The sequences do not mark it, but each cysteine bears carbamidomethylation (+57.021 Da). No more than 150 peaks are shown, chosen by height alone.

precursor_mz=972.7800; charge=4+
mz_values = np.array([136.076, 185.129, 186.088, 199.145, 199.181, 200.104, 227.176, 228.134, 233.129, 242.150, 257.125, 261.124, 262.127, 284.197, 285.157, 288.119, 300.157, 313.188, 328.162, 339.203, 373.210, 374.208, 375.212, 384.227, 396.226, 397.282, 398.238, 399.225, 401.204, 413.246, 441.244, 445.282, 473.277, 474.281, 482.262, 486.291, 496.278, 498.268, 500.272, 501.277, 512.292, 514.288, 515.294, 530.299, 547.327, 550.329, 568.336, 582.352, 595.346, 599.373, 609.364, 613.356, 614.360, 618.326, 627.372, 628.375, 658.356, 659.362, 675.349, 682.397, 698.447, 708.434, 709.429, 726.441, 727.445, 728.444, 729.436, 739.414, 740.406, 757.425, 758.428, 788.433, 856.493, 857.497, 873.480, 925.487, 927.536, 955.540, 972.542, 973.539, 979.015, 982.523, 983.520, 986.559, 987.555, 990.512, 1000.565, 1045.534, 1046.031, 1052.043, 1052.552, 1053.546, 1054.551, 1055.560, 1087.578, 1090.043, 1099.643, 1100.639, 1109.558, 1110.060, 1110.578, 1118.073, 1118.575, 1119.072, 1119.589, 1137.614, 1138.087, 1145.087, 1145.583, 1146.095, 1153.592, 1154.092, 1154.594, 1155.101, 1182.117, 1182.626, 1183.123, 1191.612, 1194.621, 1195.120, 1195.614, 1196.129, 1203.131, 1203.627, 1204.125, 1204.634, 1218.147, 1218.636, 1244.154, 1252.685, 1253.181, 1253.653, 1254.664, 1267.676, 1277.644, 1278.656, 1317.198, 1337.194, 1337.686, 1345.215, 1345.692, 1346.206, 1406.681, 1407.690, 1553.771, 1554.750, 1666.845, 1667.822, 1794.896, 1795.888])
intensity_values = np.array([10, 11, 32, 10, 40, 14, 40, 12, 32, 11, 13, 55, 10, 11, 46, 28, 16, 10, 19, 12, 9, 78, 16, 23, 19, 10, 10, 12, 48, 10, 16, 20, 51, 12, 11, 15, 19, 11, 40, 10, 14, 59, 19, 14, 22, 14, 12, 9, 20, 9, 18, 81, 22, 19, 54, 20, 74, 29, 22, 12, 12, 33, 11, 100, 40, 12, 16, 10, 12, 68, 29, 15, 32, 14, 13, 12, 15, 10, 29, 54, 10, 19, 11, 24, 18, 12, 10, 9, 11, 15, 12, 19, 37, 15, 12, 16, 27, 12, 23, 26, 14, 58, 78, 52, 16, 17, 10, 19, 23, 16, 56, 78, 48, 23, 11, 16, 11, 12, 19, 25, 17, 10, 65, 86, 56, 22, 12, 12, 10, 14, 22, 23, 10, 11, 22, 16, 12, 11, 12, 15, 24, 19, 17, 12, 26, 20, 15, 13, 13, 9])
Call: ILTDALVPYLVGQVVAGAQALQLFESHAGHLGPQLFN selected as M+1 (very likely, 85%) / anything else (long shot, 15%)
Backbone bonds with an ion: 19 of 36
Protein match: Uroporphyrinogen decarboxylase (UROD, P06132)
Taxon: Homo sapiens
Measured neutral mass: 3887.091 Da (M+1 peak)
Stretches of unproven order: T3-A5, P8-Y9, V11-V14, G17-L21, L23-F24, S26-H27, P33-N37
Peak identities: 136.076 = immonium Y, 185.129 = internal-AL, 186.088 = internal-GQ, 199.145 = internal-VV, 199.181 = a2, 200.104 = internal-AQ, 227.176 = b2, 228.134 = internal-QV, 233.129 = internal-PY-CO, 242.150 = internal-LQ, 257.125 = internal-GAQ, 261.124 = internal-PY, 262.127 = internal-PY iso1, 284.197 = internal-ALV, 285.157 = internal-VGQ, 288.119 = internal-TDA, 300.157 = internal-DAL, 313.188 = internal-QAL, 328.162 = internal-AGAQ, 339.203 = internal-PQL, 374.208 = internal-PYL, 375.212 = internal-PYL iso1, 384.227 = internal-VGQV, 396.226 = internal-LGPQ, 398.238 = internal-LVGQ, 399.225 = internal-DALV, 401.204 = internal-LTDA, 441.244 = internal-QALQ, 473.277 = internal-LVPY, 474.281 = internal-LVPY iso1, 486.291 = a5, 496.278 = b5-H2O, 514.288 = b5, 515.294 = b5 iso1, 530.299 = internal-PYLVG, 609.364 = b6-H2O, 618.326 = y5, 627.372 = b6, 628.375 = b6 iso1, 658.356 = internal-PYLVGQ, 659.362 = internal-PYLVGQ iso1, 675.349 = y6, 698.447 = a7, 708.434 = b7-H2O, 726.441 = b7, 727.445 = b7 iso1, 728.444 = b7 iso2, 788.433 = y7, 925.487 = y8, 982.523 = y9, 983.520 = y9 iso1, 986.559 = b9, 987.555 = b9 iso1, 1045.534 = y19-NH3++, 1046.031 = y19-NH3++ iso1, 1053.546 = y10, 1054.551 = y30+++, 1087.578 = y31+++, 1099.643 = b10, 1100.639 = b10 iso1, 1109.558 = y21-NH3++, 1110.060 = y21-NH3++ iso1, 1118.073 = y21++, 1118.575 = y21++ iso1, 1119.072 = y21++ iso2, 1145.087 = y22-NH3++, 1145.583 = y22-NH3++ iso1, 1153.592 = y22++, 1154.092 = y22++ iso1, 1154.594 = y22++ iso2, 1155.101 = y22++ iso3, 1194.621 = y23-NH3++, 1195.120 = y23-NH3++ iso1, 1195.614 = y23-NH3++ iso2, 1203.131 = y23++, 1203.627 = y23++ iso1, 1204.125 = y23++ iso2, 1204.634 = y23++ iso3, 1244.154 = y24-NH3++, 1277.644 = y12, 1278.656 = y12 iso1, 1406.681 = y13, 1407.690 = y13 iso1, 1666.845 = y15, 1794.896 = y16, 1795.888 = y16 iso1

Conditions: The sample was obtained from Homo sapiens. Peptides were fragmented with HCD.